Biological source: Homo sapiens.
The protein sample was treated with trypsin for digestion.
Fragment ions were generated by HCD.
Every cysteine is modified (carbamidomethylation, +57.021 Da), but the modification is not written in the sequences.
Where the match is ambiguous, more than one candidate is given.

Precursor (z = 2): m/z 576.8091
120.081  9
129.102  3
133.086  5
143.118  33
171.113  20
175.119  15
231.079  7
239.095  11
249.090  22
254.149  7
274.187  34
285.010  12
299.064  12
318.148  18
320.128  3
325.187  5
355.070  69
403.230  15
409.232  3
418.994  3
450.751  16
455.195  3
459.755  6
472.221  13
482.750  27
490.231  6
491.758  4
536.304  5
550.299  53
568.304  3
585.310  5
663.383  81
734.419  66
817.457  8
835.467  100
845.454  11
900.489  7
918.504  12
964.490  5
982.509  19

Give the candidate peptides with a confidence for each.
GLM(+15.99)TALFEVR (99%)

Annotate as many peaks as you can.
835.467 y7; 663.383 y5; 734.419 y6; 550.299 y4; 274.187 y2; 143.118 a2; 482.750 y8-H2O(2+); 249.090 int. M(+15.99)T; 171.113 b2; 982.509 y8; 318.148 b3; 175.119 y1; 403.230 y3; 472.221 b5-H2O; 918.504 y8-CH4SO; 120.081 imm F; 817.457 y7-H2O; 254.149 b3-CH4SO; 231.079 int. M(+15.99)T-H2O; 459.755 y8-CH4SO(2+); 490.231 b5; 964.490 y8-H2O; 585.310 b6-H2O; 491.758 y8(2+); 409.232 y7-H2O(2+); 320.128 int. M(+15.99)TA

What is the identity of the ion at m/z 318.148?
At m/z 318.148 the ion is b3, which denotes the first 3 residues (GLM), charge 1+.

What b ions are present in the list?
b2, b3 and b5.